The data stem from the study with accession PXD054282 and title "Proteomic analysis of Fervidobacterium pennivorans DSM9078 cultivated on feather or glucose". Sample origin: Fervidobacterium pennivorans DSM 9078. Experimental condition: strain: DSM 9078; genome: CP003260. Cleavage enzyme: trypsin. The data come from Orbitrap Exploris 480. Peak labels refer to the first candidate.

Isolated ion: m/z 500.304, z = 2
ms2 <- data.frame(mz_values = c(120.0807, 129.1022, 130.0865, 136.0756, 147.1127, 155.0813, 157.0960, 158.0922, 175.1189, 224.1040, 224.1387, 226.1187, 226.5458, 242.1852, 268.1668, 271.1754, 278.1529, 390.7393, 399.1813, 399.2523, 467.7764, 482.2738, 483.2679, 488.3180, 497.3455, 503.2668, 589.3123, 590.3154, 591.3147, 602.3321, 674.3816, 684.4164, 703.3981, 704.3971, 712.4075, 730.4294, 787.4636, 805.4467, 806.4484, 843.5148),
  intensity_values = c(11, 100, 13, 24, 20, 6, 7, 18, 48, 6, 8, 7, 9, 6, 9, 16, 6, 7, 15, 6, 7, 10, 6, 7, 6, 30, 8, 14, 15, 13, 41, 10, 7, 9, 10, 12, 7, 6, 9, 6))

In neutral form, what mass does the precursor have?
998.593 Da; that is (m/z − 1.00728) times 2.

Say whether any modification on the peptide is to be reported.
No, none to report.

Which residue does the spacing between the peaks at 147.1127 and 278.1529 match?
Gap: 131.0402 | Match: methionine (M) | Residue mass: 131.0405

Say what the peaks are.
ion	m/z
y1+	147.1127
y2+	278.1529
y4+	503.2668
y5+	602.3321
y6+	730.4294
y7+	843.5148
b2+	157.0960
b5+	497.3455
y1-NH3+	130.0865
a2+	129.1022
a3+	242.1852

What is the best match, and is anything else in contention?
GVIKVPQMK
How sure: confident, 99%

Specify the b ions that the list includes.
b2 and b5.

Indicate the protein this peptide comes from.
Indolepyruvate oxidoreductase subunit IorA (Ferpe_0303, H9UAA1), residues 547 to 555.